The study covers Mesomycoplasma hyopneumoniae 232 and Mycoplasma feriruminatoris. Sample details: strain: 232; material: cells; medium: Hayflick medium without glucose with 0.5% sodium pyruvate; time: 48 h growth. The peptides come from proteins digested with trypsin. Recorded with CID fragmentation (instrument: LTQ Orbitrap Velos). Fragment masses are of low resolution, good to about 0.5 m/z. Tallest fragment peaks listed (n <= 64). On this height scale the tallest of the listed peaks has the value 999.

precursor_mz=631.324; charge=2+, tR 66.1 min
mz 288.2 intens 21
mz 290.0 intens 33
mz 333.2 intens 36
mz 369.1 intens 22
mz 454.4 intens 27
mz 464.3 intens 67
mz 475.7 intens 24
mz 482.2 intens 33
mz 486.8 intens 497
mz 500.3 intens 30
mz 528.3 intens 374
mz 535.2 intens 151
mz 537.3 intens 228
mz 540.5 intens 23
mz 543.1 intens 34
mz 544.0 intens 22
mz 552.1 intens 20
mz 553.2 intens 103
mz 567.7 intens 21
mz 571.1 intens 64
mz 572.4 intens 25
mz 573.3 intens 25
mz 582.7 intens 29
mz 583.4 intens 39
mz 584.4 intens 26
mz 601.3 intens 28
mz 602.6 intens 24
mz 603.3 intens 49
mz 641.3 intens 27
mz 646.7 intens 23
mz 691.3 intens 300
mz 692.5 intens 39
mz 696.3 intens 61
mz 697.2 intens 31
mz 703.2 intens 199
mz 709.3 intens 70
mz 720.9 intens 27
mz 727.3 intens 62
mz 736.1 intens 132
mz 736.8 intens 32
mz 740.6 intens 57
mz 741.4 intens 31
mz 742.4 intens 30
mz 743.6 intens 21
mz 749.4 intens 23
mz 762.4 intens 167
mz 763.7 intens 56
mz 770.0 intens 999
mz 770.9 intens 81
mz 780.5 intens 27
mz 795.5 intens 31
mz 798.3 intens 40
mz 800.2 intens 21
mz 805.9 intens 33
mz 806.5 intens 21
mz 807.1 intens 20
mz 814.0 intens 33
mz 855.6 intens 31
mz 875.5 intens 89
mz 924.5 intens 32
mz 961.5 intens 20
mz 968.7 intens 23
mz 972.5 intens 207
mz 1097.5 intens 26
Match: GMTPLAGVAMGTR
Conf.: near certain
Next best: none found
Calculated mass: 1260.6319 Da
Explained intensity: 50%
From protein: Acetate kinase (ackA, Q600F0)
Protein positions: 226-238
Observed mass: 1260.633 Da
Cleavage: one end was not made by the enzyme
Peak labels:
333.2 → y3
464.3 → y4
535.2 → y5
691.3 → y7
762.4 → y8
875.5 → y9
972.5 → y10
486.8 → y10++
537.3 → y11++
290.0 → b3
500.3 → b5
727.3 → b8
798.3 → b9
528.3 → y11-H2O++
369.1 → b4-H2O
482.2 → b5-H2O
553.2 → b6-H2O
709.3 → b8-H2O
780.5 → b9-H2O
692.5 → y7 isotope